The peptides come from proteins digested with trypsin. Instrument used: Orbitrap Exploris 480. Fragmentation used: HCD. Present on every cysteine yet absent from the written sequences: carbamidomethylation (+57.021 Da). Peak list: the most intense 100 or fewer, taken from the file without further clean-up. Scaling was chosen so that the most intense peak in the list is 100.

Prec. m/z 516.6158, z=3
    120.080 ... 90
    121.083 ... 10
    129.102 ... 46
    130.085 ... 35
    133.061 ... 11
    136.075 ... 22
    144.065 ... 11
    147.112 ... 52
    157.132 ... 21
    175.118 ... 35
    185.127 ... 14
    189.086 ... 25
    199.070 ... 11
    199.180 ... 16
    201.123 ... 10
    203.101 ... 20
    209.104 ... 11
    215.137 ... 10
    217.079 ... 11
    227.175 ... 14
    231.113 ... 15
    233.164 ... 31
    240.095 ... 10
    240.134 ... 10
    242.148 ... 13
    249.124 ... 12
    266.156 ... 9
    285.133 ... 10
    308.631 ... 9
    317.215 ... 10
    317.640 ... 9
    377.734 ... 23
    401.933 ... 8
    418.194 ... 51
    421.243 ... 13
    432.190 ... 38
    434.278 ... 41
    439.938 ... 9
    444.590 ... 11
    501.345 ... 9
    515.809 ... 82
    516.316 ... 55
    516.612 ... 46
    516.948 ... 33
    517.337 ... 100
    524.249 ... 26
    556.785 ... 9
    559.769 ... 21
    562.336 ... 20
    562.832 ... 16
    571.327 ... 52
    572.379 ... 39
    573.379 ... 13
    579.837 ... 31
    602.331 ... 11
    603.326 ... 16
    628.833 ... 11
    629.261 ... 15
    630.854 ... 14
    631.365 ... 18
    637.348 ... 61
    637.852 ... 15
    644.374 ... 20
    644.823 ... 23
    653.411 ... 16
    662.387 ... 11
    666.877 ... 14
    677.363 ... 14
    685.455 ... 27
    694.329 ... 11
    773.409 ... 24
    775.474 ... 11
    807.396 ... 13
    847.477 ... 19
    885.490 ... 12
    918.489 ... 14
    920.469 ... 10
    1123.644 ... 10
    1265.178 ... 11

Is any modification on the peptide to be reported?
None to report.

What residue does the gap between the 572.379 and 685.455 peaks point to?
It works out to 113.076, which fits leucine or isoleucine (L/I) (residue mass 113.084).

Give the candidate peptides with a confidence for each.
DTAHFGPHLAALGLK, probability 0.99

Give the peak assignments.
immonium F 120.080, immonium F M+1 121.083, y1-H2O 129.102, y1-NH3 130.085, y1 147.112, a2 189.086, b2-H2O 199.070, b2 217.079, internal ALG 242.148, y3 317.215, b8(2+) 432.190, y13(3+) 444.590, y5 501.345, prec(3+) 516.612, prec(3+) M+1 516.948, b10(2+) 524.249, b11(2+) 559.769, y11(2+) 562.336, y6 572.379, y6 M+1 573.379, b6 629.261, y12(2+) 630.854, b13(2+) 644.823, y7 685.455, y11 1123.644